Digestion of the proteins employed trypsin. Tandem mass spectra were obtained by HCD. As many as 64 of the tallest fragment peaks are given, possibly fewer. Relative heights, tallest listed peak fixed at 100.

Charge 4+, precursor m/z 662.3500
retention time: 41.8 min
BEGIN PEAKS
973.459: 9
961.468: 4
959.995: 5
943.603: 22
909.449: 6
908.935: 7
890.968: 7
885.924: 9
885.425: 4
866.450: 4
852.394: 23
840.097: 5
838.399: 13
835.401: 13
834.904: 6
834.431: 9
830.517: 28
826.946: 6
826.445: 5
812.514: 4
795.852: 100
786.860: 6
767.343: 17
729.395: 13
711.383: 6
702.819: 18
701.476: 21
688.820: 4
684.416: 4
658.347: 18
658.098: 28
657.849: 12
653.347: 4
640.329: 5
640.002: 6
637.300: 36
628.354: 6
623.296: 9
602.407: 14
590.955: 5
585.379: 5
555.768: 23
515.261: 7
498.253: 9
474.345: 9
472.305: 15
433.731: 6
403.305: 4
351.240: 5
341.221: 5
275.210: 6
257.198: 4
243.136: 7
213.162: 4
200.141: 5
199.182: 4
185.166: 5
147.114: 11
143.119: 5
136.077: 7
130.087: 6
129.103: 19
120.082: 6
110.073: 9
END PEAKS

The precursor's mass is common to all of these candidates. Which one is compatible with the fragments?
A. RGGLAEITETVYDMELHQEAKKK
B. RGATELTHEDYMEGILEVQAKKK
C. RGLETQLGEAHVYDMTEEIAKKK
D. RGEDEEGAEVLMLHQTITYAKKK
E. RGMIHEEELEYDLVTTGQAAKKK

RGATELTHEDYMEGILEVQAKKK, option B. Counting the matched b and y ions gives 5 for A, 27 for B, 4 for C, 4 for D and 4 for E.

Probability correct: 99%
Peak identities: 795.852 -> b14^2; 637.300 -> b11^2; 830.517 -> y7; 658.098 -> precursor-NH3^4; 555.768 -> b10^2; 852.394 -> b15^2; 943.603 -> y8; 701.476 -> y6; 129.103 -> y1-H2O; 658.347 -> precursor-NH3^4 M+1; 702.819 -> b12^2; 767.343 -> b13^2; 472.305 -> y8^2; 602.407 -> y5; 729.395 -> b7; 657.849 -> precursor-H2O^4; 147.114 -> y1; 498.253 -> b9^2; 474.345 -> y4; 110.073 -> immonium H; 973.459 -> b17^2; 243.136 -> int EL; 908.935 -> b16^2; 515.261 -> b5; 890.968 -> y15^2; 136.077 -> immonium Y; 433.731 -> b8^2; 275.210 -> y2; 711.383 -> y18^3; 826.946 -> y14^2 M+1; 640.002 -> y16^3; 130.087 -> y1-NH3; 351.240 -> y6^2; 826.445 -> y14^2; 585.379 -> y5-NH3; 200.141 -> int AK; 257.198 -> y2-H2O; 403.305 -> y3; 866.450 -> b8